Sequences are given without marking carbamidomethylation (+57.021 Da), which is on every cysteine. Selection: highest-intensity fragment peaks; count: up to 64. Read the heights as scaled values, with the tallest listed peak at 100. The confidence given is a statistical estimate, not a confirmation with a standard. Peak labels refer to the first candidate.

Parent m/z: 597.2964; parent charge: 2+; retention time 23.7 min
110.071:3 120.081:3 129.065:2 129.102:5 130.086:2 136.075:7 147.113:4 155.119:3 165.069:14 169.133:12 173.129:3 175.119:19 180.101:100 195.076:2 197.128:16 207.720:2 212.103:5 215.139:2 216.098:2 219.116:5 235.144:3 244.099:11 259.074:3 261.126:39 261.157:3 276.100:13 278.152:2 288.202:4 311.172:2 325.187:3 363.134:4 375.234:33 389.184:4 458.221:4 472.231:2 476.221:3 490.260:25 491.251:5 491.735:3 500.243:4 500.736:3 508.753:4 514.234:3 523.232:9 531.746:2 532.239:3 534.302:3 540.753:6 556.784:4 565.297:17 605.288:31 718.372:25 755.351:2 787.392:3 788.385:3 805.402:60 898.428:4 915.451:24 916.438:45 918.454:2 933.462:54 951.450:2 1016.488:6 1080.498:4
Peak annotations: y7+ at 805.402 | y8+ at 933.462 | y8-NH3+ at 916.438 | b2+ at 261.126 | y3+ at 375.234 | y5+ at 605.288 | y4+ at 490.260 | y6+ at 718.372 | y8-H2O+ at 915.451 | y1+ at 175.119 | prec-CH4SO++ at 565.297 | b2-CH4SO+ at 197.128 | int(M(ox)Q) at 276.100 | y9++ at 540.753 | b3+ at 389.184 | y2+ at 288.202 | y9+ at 1080.498 | int(M(ox)QS) at 363.134 | y9-CH4SO++ at 508.753 | b4+ at 476.221 | y7-H2O+ at 787.392 | b3-CH4SO+ at 325.187 | y9-NH3++ at 532.239 | int(QS) at 216.098 | y9-H2O++ at 531.746 | b7-CH4SO+ at 755.351
Interpretation: IM(ox)QSIDDSLR
Posterior probability: 99%
Molecular formula: C48H84N14O19S; Theoretical neutral mass: 1192.5758 Da; Precursor mass error: +2.1 ppm; Share of listed intensity explained: 63%; Cleavages seen: 9 of 9; Observed mass: 1192.578 Da; Residues the ladder does not order: none

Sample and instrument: Digest: trypsin. Instrument = Q Exactive; fragmentation = HCD.